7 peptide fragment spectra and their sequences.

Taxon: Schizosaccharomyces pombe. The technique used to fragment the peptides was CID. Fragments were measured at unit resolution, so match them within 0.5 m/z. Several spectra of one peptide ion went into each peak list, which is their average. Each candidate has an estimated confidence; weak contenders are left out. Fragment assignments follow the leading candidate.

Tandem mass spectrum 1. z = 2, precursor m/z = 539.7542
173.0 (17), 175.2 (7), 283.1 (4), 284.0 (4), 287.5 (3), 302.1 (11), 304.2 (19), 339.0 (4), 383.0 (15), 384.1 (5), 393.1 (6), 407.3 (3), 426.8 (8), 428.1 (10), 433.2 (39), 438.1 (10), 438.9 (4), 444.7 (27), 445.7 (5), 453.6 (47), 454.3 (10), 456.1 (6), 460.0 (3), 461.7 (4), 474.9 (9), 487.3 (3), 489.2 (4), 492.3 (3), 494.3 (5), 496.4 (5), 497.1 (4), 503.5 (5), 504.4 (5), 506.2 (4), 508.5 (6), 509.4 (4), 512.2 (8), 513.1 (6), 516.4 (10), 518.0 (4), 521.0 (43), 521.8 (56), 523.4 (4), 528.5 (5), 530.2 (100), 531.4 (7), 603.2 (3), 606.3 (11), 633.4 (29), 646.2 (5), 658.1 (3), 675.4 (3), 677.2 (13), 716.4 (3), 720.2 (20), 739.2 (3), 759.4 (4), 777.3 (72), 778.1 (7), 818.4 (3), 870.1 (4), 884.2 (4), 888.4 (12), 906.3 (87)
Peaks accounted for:
ion	m/z
y1 +R	175.2
y2 +E	304.2
y3 +E	433.2
y5 +SI	633.4
y6 +S	720.2
y7 +G	777.3
y8 +E	906.3
y8(2+)	453.6
b2 +TA	173.0
b3 +E	302.1
b7	646.2
y7-H2O	759.4
y8-H2O	888.4
y8-H2O(2+)	444.7
b3-H2O	284.0
b5-H2O	428.1
Sequence: TAEGSSIEER
Assignment confidence: confident
Monoisotopic mass: 1077.4938 Da
Source protein: Probable ubiquitin carboxyl-terminal hydrolase 1 (uch1, Q10171)

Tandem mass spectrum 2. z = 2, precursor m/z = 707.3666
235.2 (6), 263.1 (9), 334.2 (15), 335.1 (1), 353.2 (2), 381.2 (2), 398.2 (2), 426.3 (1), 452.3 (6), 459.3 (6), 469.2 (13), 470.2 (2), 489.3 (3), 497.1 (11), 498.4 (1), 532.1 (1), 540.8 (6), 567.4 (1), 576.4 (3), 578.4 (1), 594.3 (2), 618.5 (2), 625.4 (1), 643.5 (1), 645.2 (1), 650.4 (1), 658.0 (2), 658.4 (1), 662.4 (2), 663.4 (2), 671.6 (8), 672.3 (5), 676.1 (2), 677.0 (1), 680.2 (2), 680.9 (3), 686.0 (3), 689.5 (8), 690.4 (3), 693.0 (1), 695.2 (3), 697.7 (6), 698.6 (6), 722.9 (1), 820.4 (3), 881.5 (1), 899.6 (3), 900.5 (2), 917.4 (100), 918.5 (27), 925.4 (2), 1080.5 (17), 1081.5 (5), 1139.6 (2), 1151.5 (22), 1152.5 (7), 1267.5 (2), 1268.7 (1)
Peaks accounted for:
ion	m/z
y4	489.3
y7 +TTE	820.4
y8 +P	917.4
y8(2+)	459.3
y9 +Y	1080.5
y9(2+)	540.8
y10 +A	1151.5
y11(2+) +Y	658.0
b2 +VY	263.1
b3 +A	334.2
b4 +Y	497.1
b6 +PT	695.2
b8 +TE	925.4
b11 +TIQ	1267.5
a2	235.2
a4	469.2
y8 iso1	918.5
y9 iso1	1081.5
y10 iso1	1152.5
b11 iso1	1268.7
Sequence: VYAYPTTETIQK
Assignment confidence: confident
Monoisotopic mass: 1412.7187 Da
Source protein: Phosphoribosylaminoimidazole carboxylase (ade6, P15567)

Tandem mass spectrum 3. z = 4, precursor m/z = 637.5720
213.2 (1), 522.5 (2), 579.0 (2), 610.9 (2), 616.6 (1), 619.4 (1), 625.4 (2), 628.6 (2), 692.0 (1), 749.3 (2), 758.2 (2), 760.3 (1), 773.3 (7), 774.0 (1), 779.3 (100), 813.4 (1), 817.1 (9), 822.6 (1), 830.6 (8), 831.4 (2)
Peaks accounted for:
ion	m/z
y8(2+)	522.5
y9(2+) +L	579.0
y12(2+) +NIL	749.3
y13(2+) +Y	830.6
y20(3+)	779.3
y21(3+) +L	817.1
Sequence: VLGGSSHSYYNILLHVDQEM[Oxidation]LR
Assignment confidence: probable
Monoisotopic mass: 2546.2588 Da
Source protein: Zinc-type alcohol dehydrogenase-like protein C16A3.02c (SPBC16A3.02c, O42909)

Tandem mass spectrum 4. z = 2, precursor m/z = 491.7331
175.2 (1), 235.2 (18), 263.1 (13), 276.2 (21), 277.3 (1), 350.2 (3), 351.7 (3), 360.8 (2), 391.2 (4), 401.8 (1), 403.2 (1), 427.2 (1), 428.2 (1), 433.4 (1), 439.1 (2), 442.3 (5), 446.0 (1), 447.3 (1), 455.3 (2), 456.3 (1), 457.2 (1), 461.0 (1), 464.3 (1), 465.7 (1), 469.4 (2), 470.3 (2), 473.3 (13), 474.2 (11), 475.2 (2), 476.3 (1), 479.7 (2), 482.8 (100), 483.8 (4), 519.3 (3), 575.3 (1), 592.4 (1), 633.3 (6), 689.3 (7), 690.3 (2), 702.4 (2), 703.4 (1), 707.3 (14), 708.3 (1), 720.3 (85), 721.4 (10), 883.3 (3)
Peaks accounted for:
ion	m/z
y2 +TR	276.2
y3 +D	391.2
y4 +Q	519.3
y5 +N	633.3
y6 +S	720.3
y7 +Y	883.3
y7(2+)	442.3
b2 +VY	263.1
b3 +S	350.2
b6 +NQD	707.3
y6-H2O(2+)	351.7
b6-H2O	689.3
a2	235.2
precursor-H2O(2+)	482.8
b6 iso1	708.3
y6 iso1	721.4
Sequence: VYSNQDTR
Assignment confidence: confident
Monoisotopic mass: 981.4516 Da
Source protein: Elongation factor 1-gamma (tef3, P40921)

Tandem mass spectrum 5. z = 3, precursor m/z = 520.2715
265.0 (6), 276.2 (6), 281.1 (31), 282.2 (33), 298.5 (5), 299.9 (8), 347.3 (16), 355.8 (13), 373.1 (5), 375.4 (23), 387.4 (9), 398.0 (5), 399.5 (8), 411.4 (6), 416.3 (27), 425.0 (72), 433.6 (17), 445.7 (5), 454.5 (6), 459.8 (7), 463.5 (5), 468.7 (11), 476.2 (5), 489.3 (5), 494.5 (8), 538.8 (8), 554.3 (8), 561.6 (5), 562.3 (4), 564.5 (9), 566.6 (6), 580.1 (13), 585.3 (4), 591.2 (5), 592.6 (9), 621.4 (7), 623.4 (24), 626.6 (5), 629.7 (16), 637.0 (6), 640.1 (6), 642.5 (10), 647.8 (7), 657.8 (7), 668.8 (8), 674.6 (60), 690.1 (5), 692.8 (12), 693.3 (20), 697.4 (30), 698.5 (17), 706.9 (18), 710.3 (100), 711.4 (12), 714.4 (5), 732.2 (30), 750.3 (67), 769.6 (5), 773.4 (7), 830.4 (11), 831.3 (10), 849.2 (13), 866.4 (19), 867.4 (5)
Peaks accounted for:
ion	m/z
y2 +EK	276.2
y5 +TFV	623.4
y6 +S	710.3
y6(2+)	355.8
y8 +GV	866.4
y8(2+)	433.6
y12(2+)	647.8
b2 +YT	265.0
b5 +VDT	580.1
b6 +L	693.3
b7 +G	750.3
b8 +V	849.2
b9(2+) +S	468.7
b11(2+) +TF	592.6
b12(2+) +V	642.5
b13(2+) +E	706.9
b8-H2O(2+)	416.3
y3 or b7(2+)	375.4
y6 iso1	711.4
y8 iso1	867.4
Sequence: YTVDTLGVSTFVEK
Assignment confidence: confident
Monoisotopic mass: 1557.7926 Da
Source protein: Sulfite reductase [NADPH] subunit beta (sir1, Q1K9C2)

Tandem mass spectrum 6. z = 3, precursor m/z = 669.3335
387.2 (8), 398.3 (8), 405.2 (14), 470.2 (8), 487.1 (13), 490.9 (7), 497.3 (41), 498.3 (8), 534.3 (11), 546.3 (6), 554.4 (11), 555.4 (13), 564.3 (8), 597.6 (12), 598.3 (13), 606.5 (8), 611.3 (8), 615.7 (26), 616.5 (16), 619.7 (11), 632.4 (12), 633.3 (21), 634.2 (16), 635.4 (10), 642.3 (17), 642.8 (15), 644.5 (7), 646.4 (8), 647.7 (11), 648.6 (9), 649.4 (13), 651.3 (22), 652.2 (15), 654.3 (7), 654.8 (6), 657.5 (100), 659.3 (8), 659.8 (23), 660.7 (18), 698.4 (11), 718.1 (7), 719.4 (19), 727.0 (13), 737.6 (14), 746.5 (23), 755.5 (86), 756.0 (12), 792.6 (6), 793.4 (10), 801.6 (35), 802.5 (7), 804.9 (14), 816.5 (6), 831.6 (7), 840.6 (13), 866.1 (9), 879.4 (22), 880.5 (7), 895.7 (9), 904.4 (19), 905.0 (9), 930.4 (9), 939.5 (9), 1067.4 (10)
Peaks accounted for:
ion	m/z
y3 +EEK	405.2
y5 +NI	632.4
y6 +S	719.4
y7 +C[Carbamidomethyl]	879.4
y8(2+) +T	490.9
y9 +S	1067.4
y9(2+)	534.3
y10(2+) +Q	598.3
y11(2+) +I	654.8
y13(2+) +GS	727.0
y14(2+) +G	755.5
y15(2+) +V	804.9
y16(2+) +A	840.6
y17(2+) +Q	904.4
b4	398.3
b5 +V	497.3
b6 +G	554.4
b7 +G	611.3
b10 +SIQ	939.5
b10(2+)	470.2
b12(2+) +ST	564.3
b13(2+) +C[Carbamidomethyl]	644.5
b16(2+) +SNI	801.6
b17(2+) +E	866.1
b18(2+) +E	930.4
y3-H2O	387.2
y16-H2O(2+)	831.6
b16-H2O(2+)	792.6
b8 or y12(2+)	698.4
b5 iso1	498.3
y7 iso1	880.5
Sequence: VVQAVGGSIQSTC[Carbamidomethyl]SNIEEK
Assignment confidence: confident
Monoisotopic mass: 2004.9786 Da
Source protein: Probable T-complex protein 1 subunit eta (cct7, P87153)

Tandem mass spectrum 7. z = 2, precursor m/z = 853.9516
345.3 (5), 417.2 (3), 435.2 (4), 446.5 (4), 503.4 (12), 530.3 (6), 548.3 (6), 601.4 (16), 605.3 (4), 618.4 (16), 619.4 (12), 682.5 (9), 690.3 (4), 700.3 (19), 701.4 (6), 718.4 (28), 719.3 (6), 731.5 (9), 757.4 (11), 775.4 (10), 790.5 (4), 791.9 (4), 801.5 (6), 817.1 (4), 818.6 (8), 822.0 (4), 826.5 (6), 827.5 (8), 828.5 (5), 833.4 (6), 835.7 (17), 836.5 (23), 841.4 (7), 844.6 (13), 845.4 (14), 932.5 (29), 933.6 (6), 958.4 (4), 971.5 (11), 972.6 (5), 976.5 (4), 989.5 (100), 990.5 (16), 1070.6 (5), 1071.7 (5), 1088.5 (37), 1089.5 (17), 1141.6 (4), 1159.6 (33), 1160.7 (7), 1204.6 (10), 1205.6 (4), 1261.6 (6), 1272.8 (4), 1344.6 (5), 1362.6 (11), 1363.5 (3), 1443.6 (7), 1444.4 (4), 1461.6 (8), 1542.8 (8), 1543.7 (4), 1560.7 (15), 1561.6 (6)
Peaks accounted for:
ion	m/z
y3 +VVK	345.3
y4 +T	446.5
y5 +G	503.4
y6 +D	618.4
y7 +L	731.5
y9 +SN	932.5
y10 +G	989.5
y11 +V	1088.5
y12 +A	1159.6
y13 +I	1272.8
b4	435.2
b5 +I	548.3
b7 +AV	718.4
b8 +G	775.4
b10 +SN	976.5
b12 +LD	1204.6
b13 +G	1261.6
b14 +T	1362.6
b15 +V	1461.6
b16 +V	1560.7
y8-H2O	827.5
y10-H2O	971.5
y11-H2O	1070.6
y12-H2O	1141.6
b4-H2O	417.2
b5-H2O	530.3
b7-H2O	700.3
b8-H2O	757.4
b10-H2O	958.4
b14-H2O	1344.6
b15-H2O	1443.6
b16-H2O	1542.8
a7	690.3
b6-H2O or y6-NH3	601.4
b7-H2O iso1	701.4
b7 iso1	719.3
y9 iso1	933.6
y10 iso1	990.5
y12 iso1	1160.7
b12 iso1	1205.6
b14 iso1	1363.5
b15-H2O iso1	1444.4
b16 iso1	1561.6
Sequence: TFADIAVGSNLDGTVVK
Assignment confidence: confident
Monoisotopic mass: 1705.8887 Da
Source protein: rRNA biogenesis protein rrp5 (rrp5, O74835)